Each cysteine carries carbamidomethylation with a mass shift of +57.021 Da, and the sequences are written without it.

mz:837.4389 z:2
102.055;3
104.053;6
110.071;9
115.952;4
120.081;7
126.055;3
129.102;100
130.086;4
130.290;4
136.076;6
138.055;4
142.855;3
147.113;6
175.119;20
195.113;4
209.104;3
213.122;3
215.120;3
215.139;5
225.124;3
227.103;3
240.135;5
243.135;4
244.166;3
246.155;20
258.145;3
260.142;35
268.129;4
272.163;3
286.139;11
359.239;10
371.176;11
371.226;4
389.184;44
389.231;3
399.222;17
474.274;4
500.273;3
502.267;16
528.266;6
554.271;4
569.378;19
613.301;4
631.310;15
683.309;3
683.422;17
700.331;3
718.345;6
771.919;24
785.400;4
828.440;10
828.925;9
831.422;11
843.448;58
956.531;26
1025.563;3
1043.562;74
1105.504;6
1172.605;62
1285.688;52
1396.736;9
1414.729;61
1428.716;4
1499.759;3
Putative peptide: MKELESICNPIIAR - high, 99%
Cleavages seen: 12 of 13 | Residues whose order the peaks leave open: P10-I11
Peak identities: 102.055 = Imm-E, 104.053 = Imm-M, 175.119 = y1, 215.139 = int EL-CO, 225.124 = int EL-H2O, 240.135 = int KE-H2O, 243.135 = int EL, 246.155 = y2, 258.145 = int KE, 260.142 = b2, 359.239 = y3, 371.176 = b3-H2O, 371.226 = int KEL, 389.184 = b3, 474.274 = a4, 500.273 = int KELE, 502.267 = b4, 569.378 = y5, 613.301 = b5-H2O, 631.310 = b5, 683.422 = y6, 700.331 = b6-H2O, 718.345 = b6, 771.919 = y13^2, 828.925 = parent-NH3^2, 831.422 = b7, 843.448 = y7, 956.531 = y8, 1043.562 = y9, 1105.504 = b9, 1172.605 = y10, 1285.688 = y11, 1414.729 = y12, 1428.716 = b12, 1499.759 = b13

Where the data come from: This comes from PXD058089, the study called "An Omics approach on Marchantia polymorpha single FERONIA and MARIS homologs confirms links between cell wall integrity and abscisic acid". Material from Marchantia polymorpha was analysed. Sample conditions: run type: fraction series; material: thallus with rhizoids; pooled conditions: Tak-1, Tak-2, Mpfer-1, Mpmri-1; extract: strong cation exchange fractionation; fraction: SCX fraction 8. Proteins were cut into peptides with trypsin. Fragment spectra were generated by HCD and measured on Q Exactive Plus.